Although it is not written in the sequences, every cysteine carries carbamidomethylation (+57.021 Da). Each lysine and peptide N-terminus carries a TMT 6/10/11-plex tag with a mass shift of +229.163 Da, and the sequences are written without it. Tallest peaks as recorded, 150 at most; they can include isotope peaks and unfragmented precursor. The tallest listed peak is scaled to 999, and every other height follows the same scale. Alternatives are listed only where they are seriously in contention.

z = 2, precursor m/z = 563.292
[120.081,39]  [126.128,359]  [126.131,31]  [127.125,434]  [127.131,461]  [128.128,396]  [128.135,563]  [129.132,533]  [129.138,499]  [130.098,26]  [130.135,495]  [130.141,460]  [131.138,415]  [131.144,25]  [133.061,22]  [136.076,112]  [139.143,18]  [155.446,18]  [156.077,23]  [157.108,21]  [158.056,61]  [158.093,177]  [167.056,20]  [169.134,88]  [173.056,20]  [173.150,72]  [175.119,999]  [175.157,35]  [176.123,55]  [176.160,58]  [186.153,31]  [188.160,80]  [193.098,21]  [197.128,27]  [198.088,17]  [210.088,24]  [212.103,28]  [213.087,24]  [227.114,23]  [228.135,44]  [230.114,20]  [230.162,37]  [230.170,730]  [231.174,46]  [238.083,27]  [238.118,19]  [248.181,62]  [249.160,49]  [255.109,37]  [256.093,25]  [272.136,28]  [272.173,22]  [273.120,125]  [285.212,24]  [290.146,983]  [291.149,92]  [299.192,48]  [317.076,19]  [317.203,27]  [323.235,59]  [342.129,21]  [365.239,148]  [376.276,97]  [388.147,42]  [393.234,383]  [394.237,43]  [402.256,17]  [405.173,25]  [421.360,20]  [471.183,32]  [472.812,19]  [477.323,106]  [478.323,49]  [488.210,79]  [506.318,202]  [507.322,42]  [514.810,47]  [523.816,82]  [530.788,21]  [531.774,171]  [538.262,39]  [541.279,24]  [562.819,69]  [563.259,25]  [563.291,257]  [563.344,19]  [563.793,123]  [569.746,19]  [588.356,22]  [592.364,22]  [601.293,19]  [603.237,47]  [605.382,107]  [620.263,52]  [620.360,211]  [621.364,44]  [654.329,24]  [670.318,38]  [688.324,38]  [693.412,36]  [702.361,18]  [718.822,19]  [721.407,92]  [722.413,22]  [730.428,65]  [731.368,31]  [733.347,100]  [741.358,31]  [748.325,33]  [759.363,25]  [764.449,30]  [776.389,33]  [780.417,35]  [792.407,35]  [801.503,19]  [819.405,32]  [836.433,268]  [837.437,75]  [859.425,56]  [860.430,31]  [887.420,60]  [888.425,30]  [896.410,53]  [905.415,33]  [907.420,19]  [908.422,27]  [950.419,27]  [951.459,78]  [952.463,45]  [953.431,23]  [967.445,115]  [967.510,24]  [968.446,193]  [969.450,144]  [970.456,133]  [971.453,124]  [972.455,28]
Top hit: YLNTDDR
Est. probability: 99%
Elemental formula: C45[13C]4H77N12[15N]O17; Matched intensity: 73%; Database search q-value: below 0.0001; Residues the ladder does not order: none
Ions assigned:
ion	m/z
reporter ion	126.13
reporter ion	126.13
reporter ion	127.13
reporter ion	127.13
reporter ion	128.13
reporter ion	128.14
reporter ion	129.13
reporter ion	129.14
reporter ion	130.14
reporter ion	130.14
reporter ion	131.14
reporter ion	131.14
imm Y	136.08
y1-H2O	157.11
y1-NH3	158.09
y1	175.12
y1 isotope	176.12
internal LN	228.14
cleaved tag	230.17
cleaved tag isotope	231.17
y2-H2O	272.14
y2-NH3	273.12
y2	290.15
y2 isotope	291.15
a1	365.24
y3-NH3	388.15
b1	393.23
b1 isotope	394.24
y3	405.17
y4-H2O	488.21
b2	506.32
b2 isotope	507.32
parent^2+	563.29
parent^2+ isotope	563.79
a3	592.36
y5-NH3	603.24
y5	620.26
b3	620.36
b3 isotope	621.36
a4	693.41
b4	721.41
b4 isotope	722.41
y6	733.35
b5-NH3	819.41
b5	836.43
b5 isotope	837.44
b6	951.46
b6 isotope	952.46

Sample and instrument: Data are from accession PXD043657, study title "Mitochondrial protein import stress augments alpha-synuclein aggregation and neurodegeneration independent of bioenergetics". The sample under study is from Mus musculus. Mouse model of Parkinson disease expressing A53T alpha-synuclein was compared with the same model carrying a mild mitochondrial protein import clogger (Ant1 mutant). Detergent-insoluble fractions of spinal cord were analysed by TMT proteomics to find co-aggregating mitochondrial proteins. The sample: material: spinal cord, Triton X-100 insoluble fraction; extract: 0.5% Triton X-100 insoluble fraction. The peptides result from digestion with trypsin. Acquisition was done on Orbitrap Fusion Lumos.